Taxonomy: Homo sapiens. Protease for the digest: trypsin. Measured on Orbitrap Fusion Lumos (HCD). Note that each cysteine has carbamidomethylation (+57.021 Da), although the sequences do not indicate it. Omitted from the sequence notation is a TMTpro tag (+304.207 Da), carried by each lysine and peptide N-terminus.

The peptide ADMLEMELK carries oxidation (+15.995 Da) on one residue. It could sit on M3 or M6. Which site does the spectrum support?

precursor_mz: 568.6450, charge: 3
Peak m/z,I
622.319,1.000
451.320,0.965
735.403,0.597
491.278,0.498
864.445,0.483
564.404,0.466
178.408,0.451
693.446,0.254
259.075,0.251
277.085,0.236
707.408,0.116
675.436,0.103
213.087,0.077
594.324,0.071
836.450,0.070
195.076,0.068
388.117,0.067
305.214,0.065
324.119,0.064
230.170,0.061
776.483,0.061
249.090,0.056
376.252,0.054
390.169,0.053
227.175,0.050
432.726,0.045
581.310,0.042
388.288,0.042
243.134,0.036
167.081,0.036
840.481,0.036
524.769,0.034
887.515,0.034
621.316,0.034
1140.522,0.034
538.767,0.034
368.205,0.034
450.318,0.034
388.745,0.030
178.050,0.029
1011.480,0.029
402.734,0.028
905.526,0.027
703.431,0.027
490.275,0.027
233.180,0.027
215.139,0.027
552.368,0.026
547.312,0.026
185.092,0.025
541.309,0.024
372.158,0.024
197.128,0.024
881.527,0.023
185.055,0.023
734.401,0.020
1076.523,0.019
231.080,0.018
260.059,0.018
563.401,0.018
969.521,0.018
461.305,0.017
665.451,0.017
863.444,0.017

Looking at b3+ at 622.319, b4+ at 735.403 and b5+ at 864.445, the match is with M6, not with M3. Site = M6; peptide = ADMLEM[Oxidation]ELK.

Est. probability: 0.99
Annotation:
| m/z | ion |
|---|---|
| 622.319 | b3+ |
| 451.320 | y1+ |
| 735.403 | b4+ |
| 491.278 | b2+ |
| 864.445 | b5+ |
| 564.404 | y2+ |
| 693.446 | y3+ |
| 259.075 | internal-EM[Oxidation]-H2O |
| 277.085 | internal-EM[Oxidation] |
| 707.408 | a4+ |
| 675.436 | y3-H2O+ |
| 594.324 | a3+ |
| 836.450 | a5+ |
| 305.214 | cleaved tag |
| 776.483 | y4-CH4SO+ |
| 249.090 | internal-EM[Oxidation]-CO |
| 376.252 | b1+ |
| 390.169 | internal-LEM[Oxidation] |
| 243.134 | internal-LE |
| 840.481 | y4+ |
| 1140.522 | b7+ |
| 1011.480 | b6+ |
| 905.526 | y5-CH4SO+ |
| 215.139 | internal-LE-CO |
| 547.312 | prec-CH4SO+++ |
| 372.158 | internal-LEM[Oxidation]-H2O |
| 1076.523 | b7-CH4SO+ |
| 969.521 | y5+ |